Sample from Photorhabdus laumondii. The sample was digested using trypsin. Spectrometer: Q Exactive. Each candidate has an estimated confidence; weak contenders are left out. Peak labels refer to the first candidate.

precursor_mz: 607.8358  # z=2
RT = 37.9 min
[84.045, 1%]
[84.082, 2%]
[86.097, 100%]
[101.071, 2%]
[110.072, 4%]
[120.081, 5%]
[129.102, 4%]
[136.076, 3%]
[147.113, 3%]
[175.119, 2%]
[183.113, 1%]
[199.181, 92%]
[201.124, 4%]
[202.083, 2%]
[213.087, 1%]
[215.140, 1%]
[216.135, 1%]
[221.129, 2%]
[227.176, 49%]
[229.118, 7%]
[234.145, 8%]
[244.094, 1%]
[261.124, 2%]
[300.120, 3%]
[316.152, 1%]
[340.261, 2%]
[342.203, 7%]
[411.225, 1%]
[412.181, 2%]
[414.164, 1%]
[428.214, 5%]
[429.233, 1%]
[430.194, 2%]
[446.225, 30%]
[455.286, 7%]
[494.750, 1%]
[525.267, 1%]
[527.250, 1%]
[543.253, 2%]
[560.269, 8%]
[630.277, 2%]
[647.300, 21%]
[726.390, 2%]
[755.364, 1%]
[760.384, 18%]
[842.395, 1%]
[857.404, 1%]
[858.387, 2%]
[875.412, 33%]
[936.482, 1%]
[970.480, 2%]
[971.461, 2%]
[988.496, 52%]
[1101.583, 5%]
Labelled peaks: 147.11 is y1 +K, 234.15 is y2 +S, 446.23 is y4 +PD, 560.27 is y5 +N, 647.30 is y6 +S, 760.38 is y7 +I, 875.41 is y8 +D, 988.50 is y9 +I, 494.75 is y9^2+, 1101.58 is y10 +I, 227.18 is b2 +II, 340.26 is b3 +I, 455.29 is b4 +D, 129.10 is y1-H2O, 216.14 is y2-H2O, 428.21 is y4-H2O, 630.28 is y6-NH3, 857.40 is y8-H2O, 858.39 is y8-NH3, 970.48 is y9-H2O, 971.46 is y9-NH3, 199.18 is a2, 183.11 is internal IS-H2O, 201.12 is internal IS, 202.08 is internal SN, 213.09 is internal PD, 229.12 is internal ID, 300.12 is internal PDS, 316.15 is internal DIS, 342.20 is internal IID, 414.16 is internal SNPD, 429.23 is internal IDIS, 430.19 is internal DISN, 84.08 is imm K-NH3, 86.10 is imm L/I
Putative peptide: IIIDISNPDSK [firm, 99%]
Mods: none
Molecular formula: C53H91N13O19
Monoisotopic mass: 1213.6554 Da
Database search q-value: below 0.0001
Precursor neutral mass: 1213.657 Da
Order not shown by the fragments: P8-D9